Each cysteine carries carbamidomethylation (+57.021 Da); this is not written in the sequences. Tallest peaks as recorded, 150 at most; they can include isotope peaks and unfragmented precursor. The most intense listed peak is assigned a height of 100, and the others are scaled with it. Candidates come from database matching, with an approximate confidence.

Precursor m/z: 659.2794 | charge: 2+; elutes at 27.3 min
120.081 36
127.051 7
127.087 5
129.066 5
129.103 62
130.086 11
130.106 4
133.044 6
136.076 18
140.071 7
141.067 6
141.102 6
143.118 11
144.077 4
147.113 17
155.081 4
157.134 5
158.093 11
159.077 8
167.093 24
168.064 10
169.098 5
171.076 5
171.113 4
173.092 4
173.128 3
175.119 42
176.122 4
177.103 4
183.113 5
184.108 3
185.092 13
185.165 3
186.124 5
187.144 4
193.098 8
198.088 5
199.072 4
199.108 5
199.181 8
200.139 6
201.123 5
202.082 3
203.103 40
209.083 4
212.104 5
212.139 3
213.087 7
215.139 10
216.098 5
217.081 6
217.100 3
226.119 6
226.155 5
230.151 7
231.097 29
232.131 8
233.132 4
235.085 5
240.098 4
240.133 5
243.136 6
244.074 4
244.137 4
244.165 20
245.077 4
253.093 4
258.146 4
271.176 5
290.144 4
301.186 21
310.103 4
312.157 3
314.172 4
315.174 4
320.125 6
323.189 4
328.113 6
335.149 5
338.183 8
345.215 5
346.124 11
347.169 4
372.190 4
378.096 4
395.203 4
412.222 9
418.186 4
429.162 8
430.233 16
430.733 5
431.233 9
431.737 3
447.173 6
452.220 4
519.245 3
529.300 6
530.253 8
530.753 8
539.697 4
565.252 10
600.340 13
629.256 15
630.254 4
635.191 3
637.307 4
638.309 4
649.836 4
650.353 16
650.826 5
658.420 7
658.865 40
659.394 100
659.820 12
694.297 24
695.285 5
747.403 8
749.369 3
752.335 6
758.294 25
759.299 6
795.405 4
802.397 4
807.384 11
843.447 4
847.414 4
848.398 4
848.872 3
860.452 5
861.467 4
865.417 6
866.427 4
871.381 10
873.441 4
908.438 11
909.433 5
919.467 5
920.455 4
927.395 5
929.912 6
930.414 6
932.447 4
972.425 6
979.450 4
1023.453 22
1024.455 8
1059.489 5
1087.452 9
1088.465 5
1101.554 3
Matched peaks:
  175.119 y1
  335.149 y2
  629.256 y4
  758.294 y5
  871.381 y6
  972.425 y7
  1087.452 y8
  231.097 b2
  346.124 b3
  447.173 b4
  158.093 y1-NH3
  418.186 y3-CH4SO
  565.252 y4-CH4SO
  694.297 y5-CH4SO
  807.384 y6-CH4SO
  1023.453 y8-CH4SO
  213.087 b2-H2O
  328.113 b3-H2O
  429.162 b4-H2O
  203.103 a2
  120.081 immonium F
  133.044 immonium C(cam)
  176.122 y1 13C
  630.254 y4 13C
  759.299 y5 13C
  1024.455 y8-CH4SO 13C
  1088.465 y8 13C
Leading candidate: TEDTIEFM[Oxidation]CR
Confidence: secure
Modified residues: oxidation on M8 | Molecular formula: C53H84N14O21S2 | Intensity explained: 28% | Backbone bonds with an ion: 7 of 9 | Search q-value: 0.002 | Measured neutral mass: 1316.544 Da | Stretches of unproven order: T1-E2, F7-M8

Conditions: Protein digestion was performed with trypsin. The instrument was Q Exactive HF, and the fragmentation method was HCD.